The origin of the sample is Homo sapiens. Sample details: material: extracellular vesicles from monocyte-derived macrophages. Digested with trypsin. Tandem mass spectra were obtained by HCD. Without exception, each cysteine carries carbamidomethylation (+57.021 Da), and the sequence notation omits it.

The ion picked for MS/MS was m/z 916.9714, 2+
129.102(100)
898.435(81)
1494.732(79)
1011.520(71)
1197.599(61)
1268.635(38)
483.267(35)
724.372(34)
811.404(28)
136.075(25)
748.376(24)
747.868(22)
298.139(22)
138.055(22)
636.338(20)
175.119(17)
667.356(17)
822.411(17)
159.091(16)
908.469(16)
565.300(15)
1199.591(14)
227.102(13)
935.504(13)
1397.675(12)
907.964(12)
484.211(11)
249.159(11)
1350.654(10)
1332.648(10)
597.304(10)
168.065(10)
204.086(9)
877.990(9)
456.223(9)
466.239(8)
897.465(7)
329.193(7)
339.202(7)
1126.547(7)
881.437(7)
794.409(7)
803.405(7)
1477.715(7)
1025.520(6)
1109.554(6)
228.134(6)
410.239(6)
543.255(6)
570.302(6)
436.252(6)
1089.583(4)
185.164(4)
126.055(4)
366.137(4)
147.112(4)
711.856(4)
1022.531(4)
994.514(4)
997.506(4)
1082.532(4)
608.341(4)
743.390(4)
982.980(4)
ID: (-17.03)-QVKPEAWLSSGPSPGPGR
Chance of being right: 0.99
Calculated monoisotopic mass: 1831.9217 Da
Precursor mass error: +3.6 ppm
Intensity explained: 70%
Backbone bonds with an ion: 13 of 17
Protein match: T-cell surface glycoprotein CD1b (CD1B, P29016)
Residues: 202-219
Observed mass: 1831.928 Da
Identified fragments: 159.091 = imm(W), 175.119 = y1, 227.102 = int(PE), 298.139 = int(PEA), 329.193 = y3, 339.202 = b3, 436.252 = b4, 466.239 = y5-NH3, 483.267 = y5, 565.300 = b5, 570.302 = y6, 597.304 = int(PEAWL), 608.341 = a6, 636.338 = b6, 667.356 = y7, 724.372 = y8, 747.868 = y15^2+, 748.376 = y15^2+ isotope, 803.405 = y16-NH3^2+, 811.404 = y9, 822.411 = b7, 898.435 = y10, 907.964 = p-H2O^2+, 908.469 = p-H2O^2+ isotope, 935.504 = b8, 1011.520 = y11, 1022.531 = b9, 1109.554 = b10, 1197.599 = y12, 1268.635 = y13, 1332.648 = b13-H2O, 1350.654 = b13, 1397.675 = y14, 1477.715 = y15-NH3, 1494.732 = y15